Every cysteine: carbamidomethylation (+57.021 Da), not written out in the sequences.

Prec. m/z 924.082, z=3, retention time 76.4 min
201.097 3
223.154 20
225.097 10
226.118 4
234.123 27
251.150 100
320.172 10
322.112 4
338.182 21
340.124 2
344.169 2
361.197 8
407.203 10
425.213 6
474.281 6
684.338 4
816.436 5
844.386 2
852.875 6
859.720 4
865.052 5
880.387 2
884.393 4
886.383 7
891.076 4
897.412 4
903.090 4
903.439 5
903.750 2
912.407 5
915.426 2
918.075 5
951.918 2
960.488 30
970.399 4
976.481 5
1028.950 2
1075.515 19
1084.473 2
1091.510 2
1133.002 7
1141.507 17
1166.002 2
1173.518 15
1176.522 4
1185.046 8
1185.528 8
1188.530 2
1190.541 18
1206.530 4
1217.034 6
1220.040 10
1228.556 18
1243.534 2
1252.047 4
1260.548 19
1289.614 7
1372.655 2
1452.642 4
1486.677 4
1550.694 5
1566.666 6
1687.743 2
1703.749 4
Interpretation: LHSSPQM[+31.9898]AAQHNM[+15.9949]VDDGSGGVEIWR
Reliability: 0.85
Not ruled out: none
PTMs: dioxidation on M7 and oxidation on M13 | Formula: C114H176N36O41S2 | Monoisotopic mass: 2769.2235 Da | Intensity explained: 63% | Cleavages seen: 14 of 24 | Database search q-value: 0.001 | Protein match: Scinderin (Scin, Q60604) | Location: 378-402 | Species: Mus musculus | Observed mass: 2769.224 Da
Interpreted peaks:
201.097 3 unassigned
223.154 20 a2
225.097 10 internal-HS
226.118 4 internal-PQ
234.123 27 unassigned
251.150 100 b2
320.172 10 b3-H2O
322.112 4 unassigned
338.182 21 b3
340.124 2 unassigned
344.169 2 y2-NH3
361.197 8 y2
407.203 10 b4-H2O
425.213 6 b4
474.281 6 y3
684.338 4 unassigned
816.436 5 y7
844.386 2 y15 2+
852.875 6 unassigned
859.720 4 unassigned
865.052 5 unassigned
880.387 2 unassigned
884.393 4 b8
886.383 7 y24 3+
891.076 4 unassigned
897.412 4 unassigned
903.090 4 unassigned
903.439 5 unassigned
903.750 2 unassigned
912.407 5 unassigned
915.426 2 unassigned
918.075 5 parent-H2O 3+
951.918 2 unassigned
960.488 30 y9
970.399 4 unassigned
976.481 5 unassigned
1028.950 2 unassigned
1075.515 19 y10
1084.473 2 unassigned
1091.510 2 unassigned
1133.002 7 unassigned
1141.507 17 unassigned
1166.002 2 unassigned
1173.518 15 y21 2+
1176.522 4 unassigned
1185.046 8 unassigned
1185.528 8 unassigned
1188.530 2 unassigned
1190.541 18 y11
1206.530 4 unassigned
1217.034 6 y22 2+
1220.040 10 unassigned
1228.556 18 unassigned
1243.534 2 unassigned
1252.047 4 y23-NH3 2+
1260.548 19 y23 2+
1289.614 7 y12
1372.655 2 y13-CH4SO
1452.642 4 unassigned
1486.677 4 unassigned
1550.694 5 y14
1566.666 6 unassigned
1687.743 2 y15
1703.749 4 unassigned

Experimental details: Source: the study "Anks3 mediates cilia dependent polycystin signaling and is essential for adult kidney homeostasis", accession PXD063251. The sample analysed here came from Mus musculus. Conditions of this sample: strain: Pkd1 flox/flox; Pax8rtTA; TetOCre; material: primary kidney cell culture; extract: anti-Anks3 immunoprecipitate, 75 kDa gel band. Proteolysis: trypsin. Instrument for these spectra: Q Exactive Plus.